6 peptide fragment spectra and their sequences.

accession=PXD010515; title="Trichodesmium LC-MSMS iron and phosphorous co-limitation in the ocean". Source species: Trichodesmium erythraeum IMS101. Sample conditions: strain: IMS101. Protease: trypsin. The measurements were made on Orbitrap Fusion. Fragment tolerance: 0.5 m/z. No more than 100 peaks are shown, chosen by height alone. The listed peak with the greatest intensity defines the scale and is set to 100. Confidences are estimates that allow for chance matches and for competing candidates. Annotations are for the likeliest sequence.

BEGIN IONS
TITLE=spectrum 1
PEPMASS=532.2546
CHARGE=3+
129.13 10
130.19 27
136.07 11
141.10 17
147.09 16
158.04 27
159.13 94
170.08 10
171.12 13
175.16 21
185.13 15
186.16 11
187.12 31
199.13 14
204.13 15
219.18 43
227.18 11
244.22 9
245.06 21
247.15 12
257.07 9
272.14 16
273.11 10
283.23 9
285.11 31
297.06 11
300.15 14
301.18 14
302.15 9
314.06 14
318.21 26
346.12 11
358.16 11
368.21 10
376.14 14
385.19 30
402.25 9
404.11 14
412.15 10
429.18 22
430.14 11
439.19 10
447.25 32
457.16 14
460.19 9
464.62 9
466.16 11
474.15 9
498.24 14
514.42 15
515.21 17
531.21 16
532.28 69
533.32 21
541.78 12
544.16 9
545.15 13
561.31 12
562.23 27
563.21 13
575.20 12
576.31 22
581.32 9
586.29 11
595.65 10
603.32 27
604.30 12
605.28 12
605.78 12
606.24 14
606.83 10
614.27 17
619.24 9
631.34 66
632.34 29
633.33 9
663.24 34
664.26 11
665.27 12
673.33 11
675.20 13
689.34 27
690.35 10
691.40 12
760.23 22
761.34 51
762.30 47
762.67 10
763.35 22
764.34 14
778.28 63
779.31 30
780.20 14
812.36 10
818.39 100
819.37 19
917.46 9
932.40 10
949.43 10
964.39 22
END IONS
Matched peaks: 129.13 (y1-H2O), 147.09 (y1), 159.13 (imm. W), 187.12 (y2-NH3), 204.13 (y2), 300.15 (y3-H2O), 301.18 (y3-NH3), 318.21 (y3), 368.21 (b4-NH3), 385.19 (b4), 429.18 (y4-H2O), 447.25 (y4), 515.21 (b5-NH3), 562.23 (y5), 563.21 (y5 M+1), 605.78 (y10(2+)), 614.27 (b6-NH3), 631.34 (b6), 632.34 (b6 M+1), 663.24 (y6), 664.26 (y6 M+1), 778.28 (y7), 779.31 (y7 M+1), 932.40 (b8), 964.39 (y8)
Leading candidate: KGQAFVWDTDENGK, secure, 99%
Mass error: -0.2 ppm; Protein match: Peptidase S8 and S53, subtilisin, kexin, sedolisin (Tery_0117, Q11A60); Position in protein: 1266-1279; Observed mass: 1593.742 Da

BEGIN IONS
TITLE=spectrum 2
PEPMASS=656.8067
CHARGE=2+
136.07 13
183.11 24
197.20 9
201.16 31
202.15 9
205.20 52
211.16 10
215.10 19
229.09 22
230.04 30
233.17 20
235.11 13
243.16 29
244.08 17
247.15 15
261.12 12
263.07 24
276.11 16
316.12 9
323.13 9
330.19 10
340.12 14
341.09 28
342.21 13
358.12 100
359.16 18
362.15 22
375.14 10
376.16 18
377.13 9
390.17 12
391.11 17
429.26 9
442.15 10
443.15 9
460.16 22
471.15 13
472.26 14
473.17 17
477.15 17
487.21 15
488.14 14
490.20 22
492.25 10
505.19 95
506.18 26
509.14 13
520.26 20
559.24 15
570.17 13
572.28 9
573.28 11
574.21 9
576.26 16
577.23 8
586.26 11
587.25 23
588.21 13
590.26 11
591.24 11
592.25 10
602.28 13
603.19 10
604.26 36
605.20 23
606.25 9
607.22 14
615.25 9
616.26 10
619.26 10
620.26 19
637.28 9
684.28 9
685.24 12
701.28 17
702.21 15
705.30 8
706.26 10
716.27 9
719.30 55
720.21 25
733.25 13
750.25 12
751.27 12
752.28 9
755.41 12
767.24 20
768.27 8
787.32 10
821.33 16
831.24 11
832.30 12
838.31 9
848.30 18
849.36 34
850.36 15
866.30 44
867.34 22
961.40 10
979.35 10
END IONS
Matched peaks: 205.20 (y2), 230.04 (b2), 316.12 (y3-H2O), 330.19 (a3), 340.12 (b3-H2O), 341.09 (b3-NH3), 358.12 (b3), 359.16 (b3 M+1), 429.26 (y4-H2O), 477.15 (a4), 487.21 (b4-H2O), 505.19 (b4), 506.18 (b4 M+1), 576.26 (y5-H2O or a5), 586.26 (b5-H2O), 587.25 (b5-NH3), 604.26 (b5), 701.28 (b6-H2O), 719.30 (b6), 720.21 (b6 M+1), 848.30 (b7-H2O), 849.36 (b7-NH3), 850.36 (b7-NH3 M+1), 866.30 (b7), 867.34 (b7 M+1), 961.40 (b8-H2O), 979.35 (b8)
Leading candidate: NDQFVDFIEVS, secure, 99%
Mass error: +0.4 ppm; Protein match: Uncharacterized protein (Tery_0600, Q118N0); Position in protein: 623-633; Observed mass: 1311.599 Da

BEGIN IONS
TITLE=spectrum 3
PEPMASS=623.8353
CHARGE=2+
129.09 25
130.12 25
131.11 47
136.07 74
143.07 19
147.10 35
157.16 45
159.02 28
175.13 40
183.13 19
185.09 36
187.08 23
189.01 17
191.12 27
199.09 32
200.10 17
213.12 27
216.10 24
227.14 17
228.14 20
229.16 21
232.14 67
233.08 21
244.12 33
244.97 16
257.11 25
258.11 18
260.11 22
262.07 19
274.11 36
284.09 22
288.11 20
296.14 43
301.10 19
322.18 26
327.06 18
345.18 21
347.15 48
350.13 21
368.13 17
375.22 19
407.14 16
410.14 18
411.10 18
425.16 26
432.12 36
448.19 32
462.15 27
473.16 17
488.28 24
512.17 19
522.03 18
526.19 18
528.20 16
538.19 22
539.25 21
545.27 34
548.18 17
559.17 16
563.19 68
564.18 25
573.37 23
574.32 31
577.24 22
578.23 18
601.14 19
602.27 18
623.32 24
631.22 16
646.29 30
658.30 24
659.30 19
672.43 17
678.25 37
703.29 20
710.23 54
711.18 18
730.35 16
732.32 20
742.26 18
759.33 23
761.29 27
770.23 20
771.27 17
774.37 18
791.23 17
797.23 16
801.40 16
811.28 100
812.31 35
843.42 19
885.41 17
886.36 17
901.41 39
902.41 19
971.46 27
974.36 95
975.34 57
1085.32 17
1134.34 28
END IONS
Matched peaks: 129.09 (y1-H2O), 130.12 (y1-NH3), 147.10 (y1), 189.01 (b2), 228.14 (b3-H2O), 260.11 (y2), 347.15 (b4), 375.22 (y3), 488.28 (y4), 573.37 (y12(2+)), 646.29 (b8), 658.30 (y6), 742.26 (b9-NH3), 759.33 (b9), 843.42 (y8)
Leading candidate: TSGTGNAGIIDIK, probable, 90%
Mass error: -0.3 ppm; Observed mass: 1245.656 Da

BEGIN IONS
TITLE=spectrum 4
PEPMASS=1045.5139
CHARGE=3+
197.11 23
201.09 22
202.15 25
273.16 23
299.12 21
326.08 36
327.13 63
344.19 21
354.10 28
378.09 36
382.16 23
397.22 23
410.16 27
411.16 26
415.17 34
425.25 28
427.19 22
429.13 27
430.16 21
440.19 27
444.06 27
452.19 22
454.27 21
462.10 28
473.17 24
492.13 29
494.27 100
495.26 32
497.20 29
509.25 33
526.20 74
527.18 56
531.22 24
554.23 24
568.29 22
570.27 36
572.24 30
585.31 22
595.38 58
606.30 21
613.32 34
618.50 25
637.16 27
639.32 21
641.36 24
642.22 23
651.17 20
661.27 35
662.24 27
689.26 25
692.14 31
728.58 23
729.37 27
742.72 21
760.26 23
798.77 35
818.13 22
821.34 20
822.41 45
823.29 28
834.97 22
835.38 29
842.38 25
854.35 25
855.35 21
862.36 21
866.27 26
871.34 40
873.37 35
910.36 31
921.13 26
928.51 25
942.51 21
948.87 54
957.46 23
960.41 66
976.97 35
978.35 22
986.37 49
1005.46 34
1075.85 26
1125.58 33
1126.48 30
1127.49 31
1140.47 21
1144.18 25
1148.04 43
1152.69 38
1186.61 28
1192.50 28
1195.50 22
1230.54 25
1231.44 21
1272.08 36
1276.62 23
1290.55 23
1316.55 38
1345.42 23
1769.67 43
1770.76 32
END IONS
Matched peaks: 273.16 (b3), 326.08 (b4-H2O), 344.19 (b4), 397.22 (y3), 494.27 (y4), 495.26 (y4 M+1), 606.30 (b6), 641.36 (y5), 854.35 (y7-NH3), 871.34 (y7), 910.36 (b18(2+)), 942.51 (y8), 960.41 (b19(2+)), 1148.04 (y21(2+)), 1316.55 (y11), 1769.67 (y15), 1770.76 (y15 M+1)
Leading candidate: ANSAVYFSPGTGNVPIDQTC[Carbamidomethyl]LATEFPHLK, probable, 90%
Mass error: +0.6 ppm; Protein match: CobW C-terminal domain-containing protein (Tery_4612, Q10VY8); Position in protein: 28-56; Observed mass: 3133.520 Da

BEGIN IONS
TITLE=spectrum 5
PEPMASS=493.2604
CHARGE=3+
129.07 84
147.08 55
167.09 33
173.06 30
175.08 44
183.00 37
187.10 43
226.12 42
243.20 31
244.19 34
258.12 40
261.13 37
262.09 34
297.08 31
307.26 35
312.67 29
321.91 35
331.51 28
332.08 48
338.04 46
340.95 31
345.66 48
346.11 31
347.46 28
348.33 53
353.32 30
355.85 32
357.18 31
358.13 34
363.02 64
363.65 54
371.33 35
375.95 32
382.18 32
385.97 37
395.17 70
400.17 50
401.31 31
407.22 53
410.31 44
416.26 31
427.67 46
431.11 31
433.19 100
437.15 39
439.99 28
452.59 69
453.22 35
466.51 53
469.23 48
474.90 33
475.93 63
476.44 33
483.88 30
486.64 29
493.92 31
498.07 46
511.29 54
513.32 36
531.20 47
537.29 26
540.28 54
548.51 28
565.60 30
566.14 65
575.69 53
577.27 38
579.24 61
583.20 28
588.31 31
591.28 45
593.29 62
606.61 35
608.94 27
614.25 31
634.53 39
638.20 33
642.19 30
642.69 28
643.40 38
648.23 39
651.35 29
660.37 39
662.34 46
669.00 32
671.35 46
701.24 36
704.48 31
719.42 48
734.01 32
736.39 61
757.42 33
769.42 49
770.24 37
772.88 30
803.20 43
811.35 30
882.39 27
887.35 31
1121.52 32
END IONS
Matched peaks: 147.08 (y1), 187.10 (b2), 261.13 (y2), 331.51 (b6(2+)), 332.08 (y3), 433.19 (y4), 452.59 (y9(2+)), 660.37 (y6), 662.34 (b6), 719.42 (b7)
Leading candidate: ADKLM[Oxidation]SGVNITANK, secure, 99%
Mass error: -0.9 ppm; Protein match: Serine hydroxymethyltransferase (glyA, Q111H1); Position in protein: 331-344; Observed mass: 1476.759 Da

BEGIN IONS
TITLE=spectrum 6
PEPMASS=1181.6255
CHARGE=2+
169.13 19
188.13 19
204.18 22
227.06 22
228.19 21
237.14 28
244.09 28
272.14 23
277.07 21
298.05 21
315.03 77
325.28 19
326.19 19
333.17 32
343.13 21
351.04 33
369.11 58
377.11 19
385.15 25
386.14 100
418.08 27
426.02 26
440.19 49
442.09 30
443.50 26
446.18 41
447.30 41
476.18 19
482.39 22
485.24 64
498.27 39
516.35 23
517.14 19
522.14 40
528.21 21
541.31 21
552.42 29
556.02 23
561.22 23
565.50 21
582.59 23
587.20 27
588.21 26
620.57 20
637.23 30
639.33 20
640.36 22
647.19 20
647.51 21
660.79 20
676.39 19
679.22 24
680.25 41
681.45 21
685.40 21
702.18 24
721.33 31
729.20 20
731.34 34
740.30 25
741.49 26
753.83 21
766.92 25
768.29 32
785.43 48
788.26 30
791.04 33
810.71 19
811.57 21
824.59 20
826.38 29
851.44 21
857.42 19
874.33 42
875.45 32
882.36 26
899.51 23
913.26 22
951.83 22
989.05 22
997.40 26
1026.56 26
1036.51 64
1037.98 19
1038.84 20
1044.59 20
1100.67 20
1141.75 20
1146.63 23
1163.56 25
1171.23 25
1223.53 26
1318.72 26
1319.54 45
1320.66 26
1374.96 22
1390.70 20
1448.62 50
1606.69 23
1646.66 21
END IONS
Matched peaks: 204.18 (y2), 227.06 (b2-NH3), 244.09 (b2), 298.05 (b3-NH3), 315.03 (b3), 333.17 (y3), 369.11 (b4-NH3), 386.14 (b4), 446.18 (y4), 485.24 (b5), 637.23 (b7-H2O), 680.25 (y6), 989.05 (y19(2+)), 1026.56 (b11-NH3), 1036.51 (y10), 1319.54 (y12), 1320.66 (y12 M+1), 1390.70 (y13)
Leading candidate: NEAAVLGFIGAPWTLAAYAIEGK, secure, 99%
Mass error: -0.2 ppm; Protein match: Uroporphyrinogen decarboxylase (hemE, Q114U6); Position in protein: 138-160; Observed mass: 2361.236 Da